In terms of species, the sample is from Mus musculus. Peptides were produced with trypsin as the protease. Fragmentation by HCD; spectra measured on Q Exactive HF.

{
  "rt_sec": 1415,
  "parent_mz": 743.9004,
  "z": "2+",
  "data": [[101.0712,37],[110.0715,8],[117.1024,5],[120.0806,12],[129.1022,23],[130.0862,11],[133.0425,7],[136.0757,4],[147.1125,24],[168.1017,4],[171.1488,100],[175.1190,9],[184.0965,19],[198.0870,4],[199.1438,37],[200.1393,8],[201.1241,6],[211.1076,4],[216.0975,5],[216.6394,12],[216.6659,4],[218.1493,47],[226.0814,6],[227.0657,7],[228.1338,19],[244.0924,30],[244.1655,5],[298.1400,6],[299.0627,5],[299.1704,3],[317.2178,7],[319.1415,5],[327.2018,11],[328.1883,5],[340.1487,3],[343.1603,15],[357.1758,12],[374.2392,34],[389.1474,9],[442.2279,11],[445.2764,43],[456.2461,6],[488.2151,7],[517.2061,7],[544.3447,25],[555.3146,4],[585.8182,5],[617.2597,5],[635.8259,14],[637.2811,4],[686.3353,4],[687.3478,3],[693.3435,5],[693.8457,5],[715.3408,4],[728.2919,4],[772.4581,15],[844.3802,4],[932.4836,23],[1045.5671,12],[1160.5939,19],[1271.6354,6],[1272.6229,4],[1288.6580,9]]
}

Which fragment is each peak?
171.1488 (a2), 218.1493 (y2), 445.2764 (y5), 101.0712 (imm Q), 199.1438 (b2), 374.2392 (y4), 244.0924 (int. QD), 544.3447 (y6), 147.1125 (y1), 932.4836 (y8), 129.1022 (y1-H2O), 1160.5939 (y10), 228.1338 (int. VQ), 772.4581 (y7), 343.1603 (int. VQD), 635.8259 (y11-H2O++), 357.1758 (int. QDL), 1045.5671 (y9), 442.2279 (b4), 327.2018 (b3), 130.0862 (y1-NH3), 389.1474 (int. C[+57.0215]K[+100.0160]), 1288.6580 (y11), 200.1393 (y2-H2O), 488.2151 (int. C[+57.0215]K[+100.0160]V), 133.0425 (imm C(cam)), 317.2178 (y3), 517.2061 (int. QDLC[+57.0215]), 1271.6354 (y11-NH3), 456.2461 (int. VQDL), 201.1241 (y2-NH3), 328.1883 (int. K[+100.0160]V), 617.2597 (int. DLC[+57.0215]K[+100.0160]), 216.0975 (int. QD-CO), 555.3146 (b5), 715.3408 (b6), 299.1704 (int. AGVA), 687.3478 (a6)

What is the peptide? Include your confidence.
VVQDLC[+57.0215]K[+100.0160]VAGVAK, confident

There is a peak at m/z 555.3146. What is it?
The signal at m/z 555.3146 corresponds to b5, namely the first 5 residues (VVQDL), charge 1+.

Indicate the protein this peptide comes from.
Electron transfer flavoprotein subunit alpha, mitochondrial (Etfa, Q99LC5), residues 63 to 75.